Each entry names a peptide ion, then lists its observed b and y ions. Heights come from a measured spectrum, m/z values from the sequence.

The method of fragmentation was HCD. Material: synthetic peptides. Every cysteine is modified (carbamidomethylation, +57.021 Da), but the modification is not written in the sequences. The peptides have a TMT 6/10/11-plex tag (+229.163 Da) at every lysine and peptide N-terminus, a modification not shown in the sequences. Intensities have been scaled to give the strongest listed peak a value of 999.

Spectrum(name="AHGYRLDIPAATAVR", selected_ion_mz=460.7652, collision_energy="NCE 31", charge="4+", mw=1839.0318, peak_list={175.119: (140, "y1"), 219.637: (20, "b2²⁺"), 223.640: (20, "y4²⁺"), 274.187: (80, "y2"), 301.207: (10, "b1"), 343.203: (70, "y7²⁺"), 345.224: (140, "y3"), 348.193: (330, "b7³⁺"), 385.887: (50, "b8³⁺"), 418.238: (40, "b9³⁺"), 438.266: (20, "b2"), 441.917: (10, "b10³⁺"), 446.272: (260, "y4"), 449.258: (20, "y12³⁺"), 517.309: (290, "y5"), 521.785: (999, "b7²⁺"), 578.327: (729, "b8²⁺"), 588.346: (170, "y6"), 626.854: (60, "b9²⁺"), 662.372: (260, "b10²⁺"), 685.399: (40, "y7"), 697.891: (90, "b11²⁺")})

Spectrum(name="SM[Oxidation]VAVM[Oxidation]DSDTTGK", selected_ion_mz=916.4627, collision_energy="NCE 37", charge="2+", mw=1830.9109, peak_list={317.202: (450, "b1"), 376.276: (280, "y1"), 433.297: (569, "y2"), 464.238: (290, "b2"), 534.345: (410, "y3"), 563.306: (240, "b3"), 634.343: (350, "b4"), 635.393: (999, "y4"), 733.412: (250, "b5"), 750.419: (210, "y5"), 837.452: (869, "y6"), 952.478: (360, "y7"), 995.474: (40, "b7"), 1099.514: (90, "y8"), 1197.533: (30, "b9"), 1198.582: (60, "y9"), 1269.619: (80, "y10"), 1368.688: (30, "y11")})

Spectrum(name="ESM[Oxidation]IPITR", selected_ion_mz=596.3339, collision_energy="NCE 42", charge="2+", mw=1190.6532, peak_list={175.119: (999, "y1"), 276.167: (120, "y2"), 359.213: (310, "b1"), 389.251: (20, "y3"), 446.245: (220, "b2"), 486.303: (260, "y4"), 593.280: (160, "b3"), 599.388: (70, "y5"), 706.364: (90, "b4")})

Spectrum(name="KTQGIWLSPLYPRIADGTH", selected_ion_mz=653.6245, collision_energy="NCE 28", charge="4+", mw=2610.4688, peak_list={156.077: (999, "y1"), 257.124: (40, "y2"), 294.218: (20, "b1²⁺"), 314.146: (290, "y3"), 344.742: (20, "b2²⁺"), 408.771: (90, "b3²⁺"), 429.173: (20, "y4"), 433.728: (30, "y8²⁺"), 437.282: (50, "b4²⁺"), 493.824: (220, "b5²⁺"), 515.259: (20, "y9²⁺"), 586.863: (250, "b6²⁺"), 620.328: (100, "y11²⁺"), 643.405: (320, "b7²⁺"), 663.844: (50, "y12²⁺"), 667.068: (40, "b13³⁺"), 686.921: (350, "b8²⁺"), 720.386: (30, "y13²⁺"), 728.442: (40, "b15³⁺"), 766.784: (529, "b16³⁺"), 769.395: (20, "y7"), 785.791: (120, "b17³⁺"), 791.990: (110, "b10²⁺"), 819.474: (789, "b18³⁺"), 866.448: (80, "y8"), 873.521: (30, "b11²⁺"), 1029.511: (20, "y9"), 1239.648: (20, "y11")})

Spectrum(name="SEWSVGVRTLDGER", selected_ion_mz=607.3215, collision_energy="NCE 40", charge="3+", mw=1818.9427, peak_list={175.119: (729, "y1"), 304.162: (10, "y2"), 317.202: (90, "b1"), 361.183: (999, "y3"), 423.725: (20, "y7²⁺"), 446.245: (320, "b2"), 473.259: (10, "y8²⁺"), 476.210: (90, "y4"), 501.770: (30, "y9²⁺"), 551.304: (30, "y10²⁺"), 565.811: (70, "b8²⁺"), 589.294: (90, "y5"), 594.820: (40, "y11²⁺"), 616.335: (30, "b9²⁺"), 632.324: (200, "b3"), 672.877: (40, "b10²⁺"), 687.860: (120, "y12²⁺"), 690.342: (190, "y6"), 719.356: (420, "b4"), 730.391: (400, "b11²⁺"), 752.381: (40, "y13²⁺"), 758.901: (90, "b12²⁺"), 818.425: (110, "b5"), 823.423: (150, "b13²⁺"), 846.443: (20, "y7"), 875.446: (210, "b6"), 945.511: (20, "y8"), 974.514: (50, "b7")})

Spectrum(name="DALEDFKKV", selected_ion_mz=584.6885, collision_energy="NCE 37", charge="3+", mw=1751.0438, peak_list={345.197: (280, "b1"), 416.234: (150, "b2"), 416.805: (40, "y3²⁺"), 475.344: (110, "y2"), 490.339: (999, "y4²⁺"), 529.318: (120, "b3"), 547.852: (130, "y5²⁺"), 612.374: (80, "y6²⁺"), 639.361: (80, "b7²⁺"), 658.361: (110, "b4"), 668.916: (80, "y7²⁺"), 704.434: (220, "y8²⁺"), 773.388: (410, "b5"), 832.602: (10, "y3"), 920.456: (20, "b6"), 979.670: (10, "y4"), 1223.740: (10, "y6")})

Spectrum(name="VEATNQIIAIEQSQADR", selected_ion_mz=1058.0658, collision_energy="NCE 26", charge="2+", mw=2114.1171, peak_list={175.119: (999, "y1"), 329.239: (500, "b1"), 458.281: (500, "b2"), 985.552: (500, "b7"), 1017.496: (500, "y9"), 1098.636: (500, "b8")})

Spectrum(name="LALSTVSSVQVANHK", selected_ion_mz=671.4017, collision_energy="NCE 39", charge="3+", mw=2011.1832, peak_list={257.171: (204, "y2²⁺"), 314.192: (92, "y3²⁺"), 343.254: (163, "b1"), 349.711: (92, "y4²⁺"), 376.276: (999, "y1"), 414.291: (163, "b2"), 513.335: (296, "y2"), 527.375: (143, "b3"), 614.407: (194, "b4"), 627.378: (275, "y3"), 698.415: (408, "y4"), 715.455: (326, "b5"), 797.483: (153, "y5"), 814.524: (102, "b6"), 901.556: (122, "b7"), 925.542: (61, "y6"), 988.588: (61, "b8"), 1087.656: (41, "b9"), 1111.642: (41, "y8"), 1215.715: (31, "b10")})

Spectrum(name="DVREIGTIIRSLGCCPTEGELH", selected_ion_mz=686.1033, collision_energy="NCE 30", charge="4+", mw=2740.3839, peak_list={156.077: (110, "y1"), 269.161: (30, "y2"), 345.197: (40, "b1"), 654.015: (10, "b15³⁺"), 686.366: (999, "b16³⁺"), 763.063: (20, "b18³⁺"), 782.070: (20, "b19³⁺"), 799.739: (40, "y21³⁺"), 825.084: (100, "b20³⁺"), 862.779: (50, "b21³⁺"), 1237.122: (20, "b20²⁺")})